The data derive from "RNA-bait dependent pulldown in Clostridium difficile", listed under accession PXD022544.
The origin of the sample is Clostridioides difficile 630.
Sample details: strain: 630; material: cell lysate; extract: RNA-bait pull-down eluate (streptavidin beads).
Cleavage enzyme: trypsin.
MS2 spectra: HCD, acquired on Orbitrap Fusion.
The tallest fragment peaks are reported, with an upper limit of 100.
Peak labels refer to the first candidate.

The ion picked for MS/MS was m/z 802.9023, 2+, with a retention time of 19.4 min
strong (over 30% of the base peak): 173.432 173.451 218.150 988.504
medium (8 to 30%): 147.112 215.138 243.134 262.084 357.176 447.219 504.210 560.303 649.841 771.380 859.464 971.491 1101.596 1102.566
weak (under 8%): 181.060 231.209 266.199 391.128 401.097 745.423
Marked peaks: 218.150: y2 | 988.504: y9 | 357.176: b3 | 243.134: b2 | 859.464: y8 | 504.210: b4 | 215.138: a2 | 262.084: internal NM[+15.9949] | 1101.596: y10 | 560.303: y5 | 147.112: y1 | 447.219: y4 | 391.128: internal ENM[+15.9949] | 745.423: y7
Likeliest peptide: IENM[+15.9949]IENGKINDAK
Certainty: 99%
Modified residues: oxidation on M4 | Calculated monoisotopic mass: 1603.7876 Da | Share of listed intensity explained: 55% | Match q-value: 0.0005 | Protein: Glycosyltransferase (CD630_02400, Q18CX6) | Neutral mass: 1603.790 Da